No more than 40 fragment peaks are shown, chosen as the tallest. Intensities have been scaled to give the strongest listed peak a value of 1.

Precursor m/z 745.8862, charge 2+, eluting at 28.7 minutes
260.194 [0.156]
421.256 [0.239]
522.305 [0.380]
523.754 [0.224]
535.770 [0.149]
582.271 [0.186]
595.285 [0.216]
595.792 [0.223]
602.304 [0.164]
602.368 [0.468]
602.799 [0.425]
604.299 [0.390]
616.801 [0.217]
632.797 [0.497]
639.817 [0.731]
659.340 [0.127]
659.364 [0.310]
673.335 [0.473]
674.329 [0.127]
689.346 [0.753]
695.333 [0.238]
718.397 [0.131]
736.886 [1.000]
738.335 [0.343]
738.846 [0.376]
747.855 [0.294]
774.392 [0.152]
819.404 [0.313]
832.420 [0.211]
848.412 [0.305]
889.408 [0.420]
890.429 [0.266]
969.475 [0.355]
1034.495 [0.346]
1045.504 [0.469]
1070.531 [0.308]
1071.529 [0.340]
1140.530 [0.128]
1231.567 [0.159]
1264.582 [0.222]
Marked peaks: 260.19 [y2], 602.37 [y5], 832.42 [y7], 969.48 [y8], 1070.53 [y9], 535.77 [y9++], 604.30 [y10++], 639.82 [y11++], 689.35 [y12++], 421.26 [b4], 522.31 [b5], 659.36 [b6], 774.39 [b7], 889.41 [b8], 1045.50 [b10], 1231.57 [b11], 595.29 [y10-H2O++], 595.79 [y10-NH3++], 736.89 [p-H2O++], 1071.53 [y9 iso1]
Best hit: IVAHTHDDVGWLK 99%
PTMs: none; Calculated mass: 1489.7678 Da; Error: -6.6 ppm; Explained intensity: 58%; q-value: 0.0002; Observed mass: 1489.758 Da; Peptide ends: one end was not made by the enzyme; Order taken from the database: V9-G10, L12-K13

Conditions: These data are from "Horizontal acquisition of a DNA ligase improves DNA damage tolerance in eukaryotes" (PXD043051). Taxon: Adineta vaga. Sample details: material: whole animal soluble protein extract. The sample was digested using trypsin. The instrument in this experiment was timsTOF Pro.